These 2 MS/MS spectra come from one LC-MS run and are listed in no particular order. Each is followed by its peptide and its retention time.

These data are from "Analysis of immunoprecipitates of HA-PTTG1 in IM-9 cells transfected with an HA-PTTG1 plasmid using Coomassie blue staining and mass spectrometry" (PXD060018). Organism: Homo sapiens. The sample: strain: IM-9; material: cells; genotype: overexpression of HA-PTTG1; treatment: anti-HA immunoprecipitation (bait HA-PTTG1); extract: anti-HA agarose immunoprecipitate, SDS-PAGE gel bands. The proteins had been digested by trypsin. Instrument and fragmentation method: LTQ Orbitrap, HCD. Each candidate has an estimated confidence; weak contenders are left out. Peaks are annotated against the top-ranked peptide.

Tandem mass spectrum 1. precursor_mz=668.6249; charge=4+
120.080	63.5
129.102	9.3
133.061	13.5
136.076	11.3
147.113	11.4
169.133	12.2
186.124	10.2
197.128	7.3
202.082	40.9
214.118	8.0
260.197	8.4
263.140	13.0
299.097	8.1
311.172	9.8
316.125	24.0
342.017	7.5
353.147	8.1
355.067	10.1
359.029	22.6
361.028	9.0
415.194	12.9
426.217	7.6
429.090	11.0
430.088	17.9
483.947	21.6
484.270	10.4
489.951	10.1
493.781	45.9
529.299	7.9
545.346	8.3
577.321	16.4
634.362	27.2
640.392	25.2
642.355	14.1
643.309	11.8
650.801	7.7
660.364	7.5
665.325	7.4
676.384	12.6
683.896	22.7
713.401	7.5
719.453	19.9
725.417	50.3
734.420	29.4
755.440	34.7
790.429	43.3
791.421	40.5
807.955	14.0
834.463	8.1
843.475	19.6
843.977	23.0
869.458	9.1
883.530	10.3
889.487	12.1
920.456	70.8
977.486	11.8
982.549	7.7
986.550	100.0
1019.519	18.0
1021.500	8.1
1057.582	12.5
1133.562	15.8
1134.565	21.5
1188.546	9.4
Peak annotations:
* 147.113 = y_1 +K
* 577.321 = y_5
* 676.384 = y_6 +V
* 790.429 = y_7 +N
* 889.487 = y_8 +V
* 986.550 = y_9 +P
* 493.781 = y_9 2+
* 1057.582 = y_10 +A
* 529.299 = y_10 2+
* 642.355 = b_6
* 755.440 = b_7 +L
* 883.530 = b_8 +K
* 634.362 = b_12 2+
* 683.896 = b_13 2+ +V
* 734.420 = b_14 2+ +T
* 489.951 = b_14 3+
* 807.955 = b_15 2+ +F
* 843.475 = b_16 2+ +A
* 129.102 = y_1-H2O
* 120.080 = b_2-NH3 2+
* 263.140 = b_5-H2O 2+
* 725.417 = b_14-H2O 2+
* 834.463 = b_16-H2O 2+
* 169.133 = internal-PV-CO
* 186.124 = internal-VN-CO
* 197.128 = internal-PV
* 214.118 = internal-VN
* 311.172 = internal-PVN
* 843.977 = b_16 2+ isotope
Best hit: RVETGVLKPGMVVTFAPVNVTTEVK, probability 0.99
Eluted at 74.5 min

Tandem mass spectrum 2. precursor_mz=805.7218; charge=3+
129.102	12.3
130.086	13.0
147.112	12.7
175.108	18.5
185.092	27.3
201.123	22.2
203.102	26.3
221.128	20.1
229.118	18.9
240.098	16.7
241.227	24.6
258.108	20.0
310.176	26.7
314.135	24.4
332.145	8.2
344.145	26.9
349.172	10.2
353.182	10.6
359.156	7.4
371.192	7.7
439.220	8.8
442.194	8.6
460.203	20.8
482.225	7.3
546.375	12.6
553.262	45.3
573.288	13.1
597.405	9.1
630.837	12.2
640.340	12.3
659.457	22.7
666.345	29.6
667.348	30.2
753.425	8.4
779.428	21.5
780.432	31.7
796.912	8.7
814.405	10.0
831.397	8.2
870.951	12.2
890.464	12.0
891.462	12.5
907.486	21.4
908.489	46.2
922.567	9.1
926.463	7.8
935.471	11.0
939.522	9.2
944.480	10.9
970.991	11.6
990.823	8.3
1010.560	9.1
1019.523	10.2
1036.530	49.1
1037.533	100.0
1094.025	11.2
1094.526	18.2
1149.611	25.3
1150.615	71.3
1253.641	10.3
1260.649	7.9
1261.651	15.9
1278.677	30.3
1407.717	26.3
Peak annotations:
* 640.340 = y_5
* 753.425 = y_6 +L
* 939.522 = y_8 +SV
* 1010.560 = y_9 +A
* 1253.641 = y_11 +NE
* 814.405 = y_14 2+ +TC[+57.0215]L
* 870.951 = y_15 2+ +L
* 935.471 = y_16 2+ +E
* 970.991 = y_17 2+ +A
* 1094.025 = y_19 2+ +DM
* 229.118 = b_2 +VE
* 344.145 = b_3 +D
* 926.463 = y_16-H2O 2+
* 201.123 = a_2
* 1094.526 = y_19 2+ isotope
Best hit: VEDMAELTC[+57.0215]LNEASVLHNLKE, probability 0.99
Eluted at 89.1 min